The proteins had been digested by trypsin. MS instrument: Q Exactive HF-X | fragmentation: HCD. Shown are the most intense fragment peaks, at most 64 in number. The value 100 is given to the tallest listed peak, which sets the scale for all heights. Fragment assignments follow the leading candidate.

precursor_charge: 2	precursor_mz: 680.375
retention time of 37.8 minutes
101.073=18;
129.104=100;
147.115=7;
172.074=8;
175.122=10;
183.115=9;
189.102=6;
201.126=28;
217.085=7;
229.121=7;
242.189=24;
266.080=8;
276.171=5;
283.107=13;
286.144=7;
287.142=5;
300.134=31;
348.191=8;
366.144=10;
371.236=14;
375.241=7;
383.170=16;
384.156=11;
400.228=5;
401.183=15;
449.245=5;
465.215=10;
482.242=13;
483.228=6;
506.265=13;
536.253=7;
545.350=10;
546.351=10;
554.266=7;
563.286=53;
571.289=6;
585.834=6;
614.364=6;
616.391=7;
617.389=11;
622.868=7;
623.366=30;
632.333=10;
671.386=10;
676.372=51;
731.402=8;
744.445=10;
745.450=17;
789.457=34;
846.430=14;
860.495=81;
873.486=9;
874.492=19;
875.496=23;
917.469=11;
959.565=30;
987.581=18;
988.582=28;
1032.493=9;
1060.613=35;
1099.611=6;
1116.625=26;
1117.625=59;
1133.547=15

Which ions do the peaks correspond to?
{"imm. Q": 101.073, "y1-H2O": 129.104, "y1": 147.115, "b2": 172.074, "internal TV-H2O": 183.115, "internal TV": 201.126, "b3-NH3": 283.107, "b3": 300.134, "y4": 348.191, "b4-H2O": 383.170, "b4-NH3": 384.156, "b4": 401.183, "y5": 449.245, "b5-H2O": 482.242, "b5-NH3": 483.228, "y6": 506.265, "b6-NH3": 554.266, "y7": 563.286, "b6": 571.289, "y13-H2O^2": 585.834, "y8": 676.372, "y9": 789.457, "y10": 860.495, "y11": 959.565, "y12": 1060.613}

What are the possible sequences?
NGQTVAIIGGTGSGK (99%)
Likely interfering peptide: LKELEQAGIVTR [z=2] - y1 175.122, b2 242.189, y2 276.171, b3 371.236, y3 375.241, y5 545.350, y7 744.445, y8 873.486